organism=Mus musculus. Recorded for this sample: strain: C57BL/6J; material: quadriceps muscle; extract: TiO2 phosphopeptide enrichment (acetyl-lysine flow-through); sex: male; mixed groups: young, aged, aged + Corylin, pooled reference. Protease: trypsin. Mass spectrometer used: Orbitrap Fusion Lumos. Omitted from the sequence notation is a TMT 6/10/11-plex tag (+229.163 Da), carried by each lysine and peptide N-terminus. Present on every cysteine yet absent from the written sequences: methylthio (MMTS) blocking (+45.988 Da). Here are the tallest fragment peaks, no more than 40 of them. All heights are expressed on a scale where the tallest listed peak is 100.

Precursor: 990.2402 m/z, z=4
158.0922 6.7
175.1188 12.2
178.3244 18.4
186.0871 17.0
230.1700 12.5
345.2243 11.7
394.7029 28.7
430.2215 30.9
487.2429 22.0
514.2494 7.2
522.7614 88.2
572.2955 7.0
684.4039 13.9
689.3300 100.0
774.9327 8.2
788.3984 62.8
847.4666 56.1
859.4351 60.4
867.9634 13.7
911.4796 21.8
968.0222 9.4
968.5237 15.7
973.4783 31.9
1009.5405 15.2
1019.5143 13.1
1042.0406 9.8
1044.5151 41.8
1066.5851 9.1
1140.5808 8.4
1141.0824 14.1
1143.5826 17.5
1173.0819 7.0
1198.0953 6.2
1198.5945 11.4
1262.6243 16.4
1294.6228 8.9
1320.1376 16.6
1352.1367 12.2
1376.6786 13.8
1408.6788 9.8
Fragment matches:
175.1188,y1
345.2243,y3
684.4039,y6
847.4666,y7
1019.5143,y9
774.9327,y12^2+
867.9634,y14^2+
911.4796,y15^2+
968.0222,y16^2+
689.3300,b5
788.3984,b6
859.4351,b7
973.4783,b8
1044.5151,b9
1143.5826,b10
158.0922,y1-17
186.0871,internal AN
230.1700,cleaved tag
968.5237,y16^2+ isotope
Call: AEGSDVANAVLDGADCIM[+15.9949]LSGETAKGDYPLEAVR (confidence 90%)
Elemental formula: C161[13C]8H275N41[15N]2O59S3; Calculated mass: 3956.9212 Da; Mass error: +2.7 ppm; Explained intensity: 59%; Bond coverage: 15 of 33; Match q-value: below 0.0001; Source protein: Pyruvate kinase PKM (Pkm, P52480); Location: 343-376; Precursor neutral mass: 3956.932 Da